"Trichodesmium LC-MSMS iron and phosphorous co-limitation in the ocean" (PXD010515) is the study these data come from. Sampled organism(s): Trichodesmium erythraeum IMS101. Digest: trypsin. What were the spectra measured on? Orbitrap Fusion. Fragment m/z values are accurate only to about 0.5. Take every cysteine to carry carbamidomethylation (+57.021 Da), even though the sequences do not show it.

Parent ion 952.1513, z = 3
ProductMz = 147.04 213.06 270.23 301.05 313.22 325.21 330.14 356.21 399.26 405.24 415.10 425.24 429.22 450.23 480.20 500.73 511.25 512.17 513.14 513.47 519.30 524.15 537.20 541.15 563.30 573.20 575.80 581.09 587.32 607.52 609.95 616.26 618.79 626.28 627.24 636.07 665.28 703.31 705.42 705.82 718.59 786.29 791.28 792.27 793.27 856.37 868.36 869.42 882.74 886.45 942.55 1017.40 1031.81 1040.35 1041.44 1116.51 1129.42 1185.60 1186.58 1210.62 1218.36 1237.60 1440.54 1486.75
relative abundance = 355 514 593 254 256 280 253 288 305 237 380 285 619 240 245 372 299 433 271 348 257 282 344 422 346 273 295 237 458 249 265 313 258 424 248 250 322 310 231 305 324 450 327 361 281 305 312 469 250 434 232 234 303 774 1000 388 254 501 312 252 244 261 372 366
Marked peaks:
* 147.04 = y1 +K
* 425.24 = y3 +DY
* 512.17 = y4 +S
* 626.28 = y5 +N
* 868.36 = y7 +EL
* 1040.35 = y9 +GD
* 213.06 = b2 +IV
* 270.23 = b3 +G
* 856.37 = b9
* 1116.51 = b11 +FI
Possible peptides:
  IVGLEEASGFISIVGQTIGDELNSDYK: 0.90
Modifications: none
Formula: C126H200N30O45
Calculated monoisotopic mass: 2853.4284 Da
Precursor error: +1.3 ppm
Matched intensity: 20%
Cleavages seen: 10 of 26
Protein: Putative transcriptional regulator (Tery_0202, Q119Y3)
Protein's organism: Trichodesmium erythraeum
Observed mass: 2853.432 Da
Residues whose order the peaks leave open: I1-V2, L4-G9, F10-I11, S12-I18, G19-D20, E21-L22, D25-Y26